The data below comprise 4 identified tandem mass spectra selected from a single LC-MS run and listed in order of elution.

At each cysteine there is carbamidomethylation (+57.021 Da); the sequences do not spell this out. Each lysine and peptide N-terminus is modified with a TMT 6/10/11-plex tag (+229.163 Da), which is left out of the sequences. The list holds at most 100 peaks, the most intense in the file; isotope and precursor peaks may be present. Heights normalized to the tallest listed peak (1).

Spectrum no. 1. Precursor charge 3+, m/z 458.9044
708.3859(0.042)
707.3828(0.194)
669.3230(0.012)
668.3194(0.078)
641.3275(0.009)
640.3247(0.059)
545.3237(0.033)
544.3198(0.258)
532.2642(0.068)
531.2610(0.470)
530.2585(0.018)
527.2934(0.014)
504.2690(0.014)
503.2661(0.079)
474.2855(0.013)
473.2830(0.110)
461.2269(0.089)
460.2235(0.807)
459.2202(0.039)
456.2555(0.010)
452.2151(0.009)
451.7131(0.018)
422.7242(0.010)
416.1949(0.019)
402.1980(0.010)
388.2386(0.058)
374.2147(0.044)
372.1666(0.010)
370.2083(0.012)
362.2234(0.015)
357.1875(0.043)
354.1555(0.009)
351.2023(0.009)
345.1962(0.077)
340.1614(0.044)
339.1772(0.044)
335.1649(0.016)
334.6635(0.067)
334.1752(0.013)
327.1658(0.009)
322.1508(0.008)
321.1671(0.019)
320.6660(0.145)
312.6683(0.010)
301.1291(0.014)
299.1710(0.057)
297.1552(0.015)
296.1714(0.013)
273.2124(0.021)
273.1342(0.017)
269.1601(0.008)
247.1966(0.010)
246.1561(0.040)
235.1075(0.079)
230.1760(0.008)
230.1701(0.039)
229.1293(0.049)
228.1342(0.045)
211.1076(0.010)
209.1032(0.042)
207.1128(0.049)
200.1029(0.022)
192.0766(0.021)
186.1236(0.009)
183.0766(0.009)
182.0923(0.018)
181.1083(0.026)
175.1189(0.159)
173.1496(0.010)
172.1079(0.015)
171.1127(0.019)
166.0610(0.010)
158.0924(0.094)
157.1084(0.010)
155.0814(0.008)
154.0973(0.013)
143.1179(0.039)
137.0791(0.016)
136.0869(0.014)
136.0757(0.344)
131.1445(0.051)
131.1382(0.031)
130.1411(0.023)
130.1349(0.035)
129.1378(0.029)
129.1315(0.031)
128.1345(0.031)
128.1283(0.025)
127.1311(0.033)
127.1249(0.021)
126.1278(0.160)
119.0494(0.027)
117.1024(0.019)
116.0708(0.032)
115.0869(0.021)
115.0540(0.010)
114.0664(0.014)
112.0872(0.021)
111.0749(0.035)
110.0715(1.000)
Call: DDAHYAVQAR
Match confidence: 0.99
Observed mass: 1373.691 Da
Stretches of unproven order: D2-A3
Labelled peaks: [(110.07, "imm H"), (531.26, "b3+"), (136.08, "imm Y"), (544.32, "y5+"), (707.38, "y6+"), (126.13, "tag reporter"), (175.12, "y1+"), (473.28, "y4+"), (158.09, "y1-NH3+"), (235.11, "int YA"), (503.27, "a3+"), (668.32, "b4+"), (345.20, "b1+"), (532.26, "b3+ M+1"), (334.66, "b4++"), (640.32, "a4+"), (299.17, "int AVQ"), (131.14, "tag reporter"), (229.13, "y2-NH3+"), (207.11, "int YA-CO"), (228.13, "int VQ"), (374.21, "y3+"), (357.19, "y3-NH3+"), (708.39, "y6+ M+1"), (209.10, "int AH"), (246.16, "y2+"), (143.12, "int AV-CO"), (230.17, "whole tag"), (130.13, "tag reporter"), (111.07, "imm H M+1"), (127.13, "tag reporter"), (545.32, "y5+ M+1"), (131.14, "tag reporter"), (129.13, "tag reporter"), (128.13, "tag reporter"), (129.14, "tag reporter"), (181.11, "int AH-CO"), (128.13, "tag reporter"), (130.14, "tag reporter"), (200.10, "int QA"), (112.09, "imm R-NH3"), (127.12, "tag reporter"), (171.11, "int AV"), (416.19, "b5++"), (451.71, "b6++"), (273.13, "int HY-CO"), (137.08, "imm Y M+1"), (335.16, "b4++ M+1"), (172.11, "int QA-CO"), (301.13, "int HY"), (527.29, "y5-NH3+"), (504.27, "a3+ M+1"), (334.18, "int YAV"), (474.29, "y4+ M+1"), (370.21, "int AVQA"), (669.32, "b4+ M+1"), (422.72, "y7++"), (157.11, "y1-H2O+"), (372.17, "int AHY"), (456.26, "y4-NH3+"), (452.22, "b6++ M+1"), (641.33, "a4+ M+1")]

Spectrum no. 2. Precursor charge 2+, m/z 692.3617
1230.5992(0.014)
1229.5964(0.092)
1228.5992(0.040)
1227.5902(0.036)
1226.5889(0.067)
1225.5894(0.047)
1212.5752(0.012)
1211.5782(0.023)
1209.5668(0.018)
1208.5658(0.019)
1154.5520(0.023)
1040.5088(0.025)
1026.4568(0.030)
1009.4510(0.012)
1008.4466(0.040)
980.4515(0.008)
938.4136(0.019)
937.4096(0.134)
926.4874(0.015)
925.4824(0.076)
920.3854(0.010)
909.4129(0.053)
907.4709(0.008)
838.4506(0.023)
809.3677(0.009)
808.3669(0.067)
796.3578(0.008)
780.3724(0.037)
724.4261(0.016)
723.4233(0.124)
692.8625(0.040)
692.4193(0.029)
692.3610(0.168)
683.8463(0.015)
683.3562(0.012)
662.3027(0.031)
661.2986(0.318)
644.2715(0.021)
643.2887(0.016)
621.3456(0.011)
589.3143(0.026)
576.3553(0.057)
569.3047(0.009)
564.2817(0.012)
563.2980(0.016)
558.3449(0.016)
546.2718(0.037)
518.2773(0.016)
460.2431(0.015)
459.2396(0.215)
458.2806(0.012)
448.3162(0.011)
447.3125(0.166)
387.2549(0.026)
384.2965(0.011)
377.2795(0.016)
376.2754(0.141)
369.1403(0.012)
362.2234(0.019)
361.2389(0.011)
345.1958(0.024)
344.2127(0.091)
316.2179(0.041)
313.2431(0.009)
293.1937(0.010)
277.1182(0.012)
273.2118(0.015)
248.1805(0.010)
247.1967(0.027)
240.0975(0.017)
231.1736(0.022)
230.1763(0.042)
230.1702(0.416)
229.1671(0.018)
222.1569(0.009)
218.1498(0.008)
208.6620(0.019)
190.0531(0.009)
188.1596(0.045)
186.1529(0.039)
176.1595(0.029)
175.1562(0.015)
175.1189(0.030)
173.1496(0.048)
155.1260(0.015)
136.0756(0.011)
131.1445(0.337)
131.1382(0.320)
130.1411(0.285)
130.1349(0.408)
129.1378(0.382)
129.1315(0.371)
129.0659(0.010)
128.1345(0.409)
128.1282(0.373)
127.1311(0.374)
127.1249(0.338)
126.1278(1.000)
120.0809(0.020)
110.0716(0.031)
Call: NDSDFEAK
Match confidence: 0.99
Observed mass: 1382.709 Da
Stretches of unproven order: none
Labelled peaks: [(126.13, "tag reporter"), (230.17, "whole tag"), (128.13, "tag reporter"), (130.13, "tag reporter"), (129.14, "tag reporter"), (127.13, "tag reporter"), (128.13, "tag reporter"), (129.13, "tag reporter"), (127.12, "tag reporter"), (131.14, "tag reporter"), (131.14, "tag reporter"), (661.30, "b4+"), (130.14, "tag reporter"), (459.24, "b2+"), (692.36, "precursor++"), (447.31, "y2+"), (376.28, "y1+"), (937.41, "b6+"), (723.42, "y4+"), (344.21, "b1+"), (925.48, "y6+"), (808.37, "b5+"), (576.36, "y3+"), (909.41, "a6+"), (316.22, "a1+"), (1008.45, "b7+"), (692.86, "precursor++ M+1"), (780.37, "a5+"), (546.27, "b3+"), (662.30, "b4+ M+1"), (1040.51, "y7+"), (838.45, "y5+"), (231.17, "whole tag M+1"), (644.27, "b4-NH3+"), (120.08, "imm F"), (938.41, "b6+ M+1"), (724.43, "y4+ M+1"), (518.28, "a3+"), (643.29, "b4-H2O+"), (377.28, "y1+ M+1"), (558.34, "y3-H2O+"), (460.24, "b2+ M+1"), (683.85, "precursor-NH3++"), (926.49, "y6+ M+1"), (277.12, "int FE"), (1009.45, "b7+ M+1"), (683.36, "precursor-H2O++"), (448.32, "y2+ M+1"), (920.39, "b6-NH3+"), (809.37, "b5+ M+1"), (980.45, "a7+"), (907.47, "y6-H2O+")]

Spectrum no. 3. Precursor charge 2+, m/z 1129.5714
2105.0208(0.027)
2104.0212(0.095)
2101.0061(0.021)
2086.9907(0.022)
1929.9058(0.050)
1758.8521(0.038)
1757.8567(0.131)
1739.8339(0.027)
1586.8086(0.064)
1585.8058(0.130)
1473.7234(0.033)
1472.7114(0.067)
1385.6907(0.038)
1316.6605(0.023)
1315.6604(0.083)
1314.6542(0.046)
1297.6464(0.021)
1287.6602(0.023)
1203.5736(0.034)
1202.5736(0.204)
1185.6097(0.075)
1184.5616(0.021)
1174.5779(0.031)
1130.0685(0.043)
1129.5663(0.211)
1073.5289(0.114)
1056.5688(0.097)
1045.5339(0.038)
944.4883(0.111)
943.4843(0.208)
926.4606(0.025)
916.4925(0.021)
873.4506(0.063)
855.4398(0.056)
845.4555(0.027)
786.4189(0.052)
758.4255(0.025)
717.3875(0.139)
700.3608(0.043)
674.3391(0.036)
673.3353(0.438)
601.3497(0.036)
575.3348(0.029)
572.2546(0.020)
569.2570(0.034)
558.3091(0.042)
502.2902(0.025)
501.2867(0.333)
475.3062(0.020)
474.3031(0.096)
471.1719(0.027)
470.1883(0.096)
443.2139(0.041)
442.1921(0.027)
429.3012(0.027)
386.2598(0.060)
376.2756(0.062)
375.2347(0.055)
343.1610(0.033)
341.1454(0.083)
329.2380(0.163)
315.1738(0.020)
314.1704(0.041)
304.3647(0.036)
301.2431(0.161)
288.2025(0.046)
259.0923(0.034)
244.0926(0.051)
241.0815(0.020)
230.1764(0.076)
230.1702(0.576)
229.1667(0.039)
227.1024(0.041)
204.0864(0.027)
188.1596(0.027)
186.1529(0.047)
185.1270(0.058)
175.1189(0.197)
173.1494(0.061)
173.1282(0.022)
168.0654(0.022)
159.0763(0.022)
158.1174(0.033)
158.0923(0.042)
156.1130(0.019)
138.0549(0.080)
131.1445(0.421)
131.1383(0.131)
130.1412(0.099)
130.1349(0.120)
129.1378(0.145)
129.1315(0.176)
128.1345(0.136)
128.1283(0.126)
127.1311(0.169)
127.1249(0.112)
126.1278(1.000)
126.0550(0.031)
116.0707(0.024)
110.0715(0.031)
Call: VGDGDLSAEEIPENEVSLR
Match confidence: 0.99
Observed mass: 2257.128 Da
Stretches of unproven order: P12-E13, N14-E15
Labelled peaks: [(126.13, "tag reporter"), (230.17, "whole tag"), (673.34, "b5+"), (131.14, "tag reporter"), (501.29, "b3+"), (1129.57, "precursor++"), (943.48, "y8+"), (1202.57, "b10+"), (175.12, "y1+"), (129.13, "tag reporter"), (127.13, "tag reporter"), (329.24, "b1+"), (301.24, "a1+"), (129.14, "tag reporter"), (717.39, "y6+"), (128.13, "tag reporter"), (1757.86, "y16+"), (131.14, "tag reporter"), (1585.81, "y14+"), (128.13, "tag reporter"), (130.13, "tag reporter"), (1073.53, "b9+"), (127.12, "tag reporter"), (944.49, "y8+ M+1"), (130.14, "tag reporter"), (1056.57, "y9+"), (470.19, "int PENE"), (474.30, "y4+"), (341.15, "int PEN"), (1315.66, "b11+"), (1185.61, "y10+"), (1472.71, "y13+"), (1586.81, "y14+ M+1"), (873.45, "b7+"), (386.26, "b2+"), (855.44, "b7-H2O+"), (375.23, "y3+"), (786.42, "b6+"), (244.09, "int EN"), (1929.91, "y18+"), (288.20, "y2+"), (1314.65, "y11+"), (700.36, "y6-NH3+"), (1130.07, "precursor++ M+1"), (558.31, "b4+"), (158.09, "y1-NH3+"), (443.21, "int AEEI"), (227.10, "int PE"), (1385.69, "y12+"), (1758.85, "y16+ M+1"), (1045.53, "a9+"), (674.34, "b5+ M+1"), (1203.57, "b10+ M+1"), (259.09, "int EE"), (569.26, "int PENEV"), (1473.72, "y13+ M+1"), (343.16, "int NEV"), (1174.58, "a10+"), (1739.83, "y16-H2O+"), (845.46, "a7+"), (502.29, "b3+ M+1"), (758.43, "a6+"), (1316.66, "b11+ M+1"), (1287.66, "a11+"), (159.08, "int SA"), (1297.65, "b11-H2O+"), (1184.56, "b10-H2O+"), (475.31, "y4+ M+1"), (241.08, "int EE-H2O")]

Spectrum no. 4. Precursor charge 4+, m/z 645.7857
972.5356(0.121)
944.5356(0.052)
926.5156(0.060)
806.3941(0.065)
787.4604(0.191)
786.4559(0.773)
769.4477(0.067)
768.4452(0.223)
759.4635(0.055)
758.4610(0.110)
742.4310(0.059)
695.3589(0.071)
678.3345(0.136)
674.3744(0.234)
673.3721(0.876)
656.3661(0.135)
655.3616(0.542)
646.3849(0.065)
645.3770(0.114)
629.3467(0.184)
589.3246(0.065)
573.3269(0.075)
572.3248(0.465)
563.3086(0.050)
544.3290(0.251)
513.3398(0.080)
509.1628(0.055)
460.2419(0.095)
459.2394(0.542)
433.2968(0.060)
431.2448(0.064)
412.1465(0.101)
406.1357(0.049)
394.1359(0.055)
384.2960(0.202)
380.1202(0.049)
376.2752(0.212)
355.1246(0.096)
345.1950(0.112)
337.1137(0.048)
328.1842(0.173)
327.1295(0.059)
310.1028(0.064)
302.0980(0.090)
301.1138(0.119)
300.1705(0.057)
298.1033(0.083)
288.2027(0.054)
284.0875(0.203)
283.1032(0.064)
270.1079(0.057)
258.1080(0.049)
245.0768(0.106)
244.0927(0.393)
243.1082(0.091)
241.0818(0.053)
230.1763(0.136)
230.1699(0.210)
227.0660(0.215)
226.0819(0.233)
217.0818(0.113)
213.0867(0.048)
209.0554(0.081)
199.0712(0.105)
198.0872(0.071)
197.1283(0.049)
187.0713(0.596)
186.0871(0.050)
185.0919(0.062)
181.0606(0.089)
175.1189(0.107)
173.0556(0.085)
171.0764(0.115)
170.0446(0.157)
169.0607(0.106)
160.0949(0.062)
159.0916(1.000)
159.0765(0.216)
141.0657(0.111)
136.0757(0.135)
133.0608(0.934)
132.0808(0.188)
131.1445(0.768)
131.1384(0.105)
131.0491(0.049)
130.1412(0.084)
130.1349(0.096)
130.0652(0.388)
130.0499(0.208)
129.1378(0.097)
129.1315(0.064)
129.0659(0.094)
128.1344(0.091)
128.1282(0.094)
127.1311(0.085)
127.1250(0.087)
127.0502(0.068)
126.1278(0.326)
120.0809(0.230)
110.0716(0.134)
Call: DNLTLWTSENQGDEGDAGEGEN
Match confidence: 0.90
Observed mass: 2579.114 Da
Stretches of unproven order: T7-E21
Labelled peaks: [(159.09, "imm W"), (133.06, "y1+"), (673.37, "b4+"), (786.46, "b5+"), (131.14, "tag reporter"), (187.07, "int EG"), (655.36, "b4-H2O+"), (459.24, "b2+"), (572.32, "b3+"), (244.09, "y2-H2O+"), (126.13, "tag reporter"), (544.33, "a3+"), (674.37, "b4+ M+1"), (768.45, "b5-H2O+"), (159.08, "int EG-CO"), (230.17, "whole tag"), (787.46, "b5+ M+1"), (656.37, "b4-H2O+ M+1"), (972.54, "b6+"), (301.11, "y3-H2O+"), (645.38, "a4+"), (217.08, "int SE"), (345.20, "b1+"), (758.46, "a5+"), (169.06, "int EG-H2O"), (245.08, "y2-NH3+"), (131.14, "tag reporter"), (199.07, "int SE-H2O"), (129.14, "tag reporter"), (130.13, "tag reporter"), (460.24, "b2+ M+1"), (128.13, "tag reporter"), (129.07, "int AG"), (243.11, "int NQ"), (128.13, "tag reporter"), (302.10, "y3-NH3+"), (127.13, "tag reporter"), (173.06, "int GD"), (127.13, "tag reporter"), (130.14, "tag reporter"), (573.33, "b3+ M+1"), (769.45, "b5-H2O+ M+1"), (646.38, "a4+ M+1"), (129.13, "tag reporter"), (431.24, "a2+"), (160.09, "imm W M+1"), (300.17, "int LW"), (759.46, "a5+ M+1"), (944.54, "a6+"), (186.09, "int QG"), (258.11, "int AGE")]

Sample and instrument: The specimen is from Homo sapiens. Sample details: run type: fraction series; material: cells; fraction: 1. The protein sample was treated with trypsin for digestion. Measured on Q Exactive HF (HCD).